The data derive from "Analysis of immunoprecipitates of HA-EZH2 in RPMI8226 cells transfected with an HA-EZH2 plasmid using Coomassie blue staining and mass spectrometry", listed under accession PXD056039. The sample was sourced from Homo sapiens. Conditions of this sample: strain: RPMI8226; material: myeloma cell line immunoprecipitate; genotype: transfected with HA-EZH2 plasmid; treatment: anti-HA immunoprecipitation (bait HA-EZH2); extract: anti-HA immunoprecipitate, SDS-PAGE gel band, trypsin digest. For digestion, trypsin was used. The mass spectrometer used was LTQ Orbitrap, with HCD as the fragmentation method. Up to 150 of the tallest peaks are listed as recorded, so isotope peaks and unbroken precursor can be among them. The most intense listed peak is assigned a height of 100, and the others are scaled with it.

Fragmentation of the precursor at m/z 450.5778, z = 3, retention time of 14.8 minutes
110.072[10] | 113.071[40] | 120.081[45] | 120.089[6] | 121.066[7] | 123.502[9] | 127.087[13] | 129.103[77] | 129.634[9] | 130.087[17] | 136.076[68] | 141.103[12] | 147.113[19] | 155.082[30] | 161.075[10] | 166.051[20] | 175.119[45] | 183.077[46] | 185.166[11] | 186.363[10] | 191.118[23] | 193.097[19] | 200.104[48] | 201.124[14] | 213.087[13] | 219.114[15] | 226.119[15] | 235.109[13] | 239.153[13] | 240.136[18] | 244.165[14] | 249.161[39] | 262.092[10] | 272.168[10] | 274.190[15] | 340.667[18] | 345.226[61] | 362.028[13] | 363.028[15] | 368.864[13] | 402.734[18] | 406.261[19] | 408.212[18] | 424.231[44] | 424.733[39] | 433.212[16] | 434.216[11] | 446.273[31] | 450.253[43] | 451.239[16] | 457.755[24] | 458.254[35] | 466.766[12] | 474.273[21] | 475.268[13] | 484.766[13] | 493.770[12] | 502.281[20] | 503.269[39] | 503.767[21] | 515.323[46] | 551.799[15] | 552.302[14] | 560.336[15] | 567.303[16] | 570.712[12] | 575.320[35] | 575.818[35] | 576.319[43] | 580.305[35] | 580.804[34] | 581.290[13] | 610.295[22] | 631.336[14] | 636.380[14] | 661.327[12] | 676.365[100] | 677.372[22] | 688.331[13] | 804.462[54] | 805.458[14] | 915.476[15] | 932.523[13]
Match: AQFAQKTEALSR (very strong, 99%)
Calculated mass: 1348.7099 Da
Bond coverage: 8 of 11
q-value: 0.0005
Protein match: Centrosomal protein of 85 kDa (CEP85, Q6P2H3)
Protein positions: 396-407
Measured neutral mass: 1348.712 Da
What each peak is: 676.365: y6, 804.462: y7, 200.104: b2, 183.077: b2-NH3, 175.119: y1, 120.081: immonium F, 576.319: y10^2 13C, 458.254: y8-NH3^2, 575.818: y10^2, 575.320: y5, 446.273: y4, 457.755: y8-H2O^2, 677.372: y6 13C, 502.281: y9^2, 402.734: y7^2, 567.303: y10-NH3^2, 631.336: y11-NH3^2, 805.458: y7 13C, 475.268: internal FAQK, 932.523: y8, 466.766: y8^2, 493.770: y9-NH3^2